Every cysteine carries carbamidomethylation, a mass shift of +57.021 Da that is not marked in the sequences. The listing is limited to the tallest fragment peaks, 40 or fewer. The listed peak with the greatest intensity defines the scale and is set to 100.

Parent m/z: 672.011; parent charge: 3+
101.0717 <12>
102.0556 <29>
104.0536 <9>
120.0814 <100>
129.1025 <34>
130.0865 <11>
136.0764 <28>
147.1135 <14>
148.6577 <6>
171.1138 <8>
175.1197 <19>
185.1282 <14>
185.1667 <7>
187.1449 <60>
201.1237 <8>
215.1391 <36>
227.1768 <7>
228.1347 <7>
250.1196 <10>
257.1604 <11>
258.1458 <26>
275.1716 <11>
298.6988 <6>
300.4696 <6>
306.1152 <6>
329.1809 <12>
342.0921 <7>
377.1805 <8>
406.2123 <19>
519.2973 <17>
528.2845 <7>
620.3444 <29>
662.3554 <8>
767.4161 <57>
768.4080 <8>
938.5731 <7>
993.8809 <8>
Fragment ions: y1 +K at 147.1135; y2 +Q at 275.1716; y3 +M at 406.2123; y4 +L at 519.2973; y5 +T at 620.3444; y6 +F at 767.4161; b2 +TL at 215.1391; b3 +N at 329.1809; b6 +YVA at 662.3554; y1-H2O at 129.1025; y1-NH3 at 130.0865; y2-H2O at 257.1604; y2-NH3 at 258.1458; a2 at 187.1449; int. VA at 171.1138; int. AL at 185.1282; int. LN at 228.1347; int. NYV at 377.1805; immonium Q at 101.0717; immonium E at 102.0556; immonium M at 104.0536; immonium F at 120.0814; immonium Y at 136.0764
Peptide matches:
  TLNYVALEDDLFTLMQK - firm, 99%
Modified residues: none
Elemental formula: C91H144N20O29S
Monoisotopic mass: 2013.0129 Da
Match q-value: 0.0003
Protein match: Sec1 family transport protein, putative (Tb09.160.0680, Q38FX1)
Observed mass: 2013.011 Da
Stretches of unproven order: T1-L2, Y4-A6, L7-L11

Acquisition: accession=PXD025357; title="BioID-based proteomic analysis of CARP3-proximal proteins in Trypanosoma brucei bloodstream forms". The biological source of the sample is Trypanosoma brucei. Recorded for this sample: material: cells; time: bloodstream form. Peptides were generated by digestion with trypsin. Instrument for these spectra: Q Exactive. Processing: isotope clusters collapsed and converted to charge 1; other peaks left as measured.